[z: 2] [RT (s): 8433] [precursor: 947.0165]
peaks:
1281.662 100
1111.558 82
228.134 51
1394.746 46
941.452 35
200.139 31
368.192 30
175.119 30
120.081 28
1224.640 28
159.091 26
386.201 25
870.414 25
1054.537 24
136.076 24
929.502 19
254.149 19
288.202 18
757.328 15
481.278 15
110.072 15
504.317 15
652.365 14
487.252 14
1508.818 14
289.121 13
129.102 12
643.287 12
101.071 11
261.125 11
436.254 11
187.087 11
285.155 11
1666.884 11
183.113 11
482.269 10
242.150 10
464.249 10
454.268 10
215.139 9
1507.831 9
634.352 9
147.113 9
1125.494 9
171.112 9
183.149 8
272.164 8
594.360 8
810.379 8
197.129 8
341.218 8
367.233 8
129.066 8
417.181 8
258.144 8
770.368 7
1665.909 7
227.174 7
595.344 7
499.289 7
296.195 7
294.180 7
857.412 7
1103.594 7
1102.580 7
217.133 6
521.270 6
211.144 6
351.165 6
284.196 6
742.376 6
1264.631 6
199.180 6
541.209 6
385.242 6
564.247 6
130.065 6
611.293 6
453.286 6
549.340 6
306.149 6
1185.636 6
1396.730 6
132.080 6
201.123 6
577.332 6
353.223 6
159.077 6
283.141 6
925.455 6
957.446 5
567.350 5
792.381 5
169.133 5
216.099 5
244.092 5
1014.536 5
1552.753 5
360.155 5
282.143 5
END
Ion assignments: 175.119 is y1 +R; 643.287 is y5; 757.328 is y6 +N; 870.414 is y7 +L; 941.452 is y8 +A; 1054.537 is y9 +L; 1111.558 is y10 +G; 1224.640 is y11 +L; 1281.662 is y12 +G; 1394.746 is y13 +L; 1507.831 is y14 +L; 1665.909 is y16 +GT; 228.134 is b2 +NL; 285.155 is b3 +G; 386.201 is b4 +T; 499.289 is b5 +L; 1264.631 is y12-NH3; 368.192 is b4-H2O; 481.278 is b5-H2O; 594.360 is b6-H2O; 595.344 is b6-NH3; 652.365 is b7-NH3; 200.139 is a2; 159.077 is int. GT; 171.112 is int. LG; 197.129 is int. TL-H2O; 199.180 is int. LL-CO; 215.139 is int. TL; 227.174 is int. LL; 242.150 is int. GLA; 284.196 is int. LLG; 341.218 is int. LGLG; 385.242 is int. LGTL; 136.076 is imm(Y)
Suggested sequence: NLGTLLGLGLALNSSMYR - 99%
Theoretical neutral mass: 1892.0190 Da; Mass error: -0.3 ppm; Share of listed intensity explained: 55%; From protein: Glucose-6-phosphatase catalytic subunit 1 (G6pc1, P35576); Position in protein: 264-281

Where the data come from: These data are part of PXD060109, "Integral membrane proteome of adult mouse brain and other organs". Sample from Mus musculus. Sample conditions: genotype: wild type; material: intestine; extract: integral membrane fraction (carbonate-extracted); time: adult. The protein sample was treated with trypsin for digestion.